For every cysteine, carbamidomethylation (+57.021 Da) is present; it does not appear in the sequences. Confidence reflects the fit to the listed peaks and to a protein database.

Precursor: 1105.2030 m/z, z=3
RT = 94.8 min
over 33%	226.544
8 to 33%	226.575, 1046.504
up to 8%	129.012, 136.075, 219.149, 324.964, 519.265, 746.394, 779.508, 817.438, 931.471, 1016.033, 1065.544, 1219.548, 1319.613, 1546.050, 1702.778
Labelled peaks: {"519.265": "y4", "746.394": "y7", "817.438": "y8", "931.471": "y9", "1046.504": "y10", "1319.613": "y12", "219.149": "a2", "136.075": "imm. Y"}
Likeliest peptide: VFVDPLSHGLPEGTYPDGLCIDNAGGIWSAR (prob. 60%)
Observed mass: 3312.587 Da

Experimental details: The sample was prepared from Fomitopsis pinicola. Digestion of the proteins employed trypsin. Run on Orbitrap Exploris 480.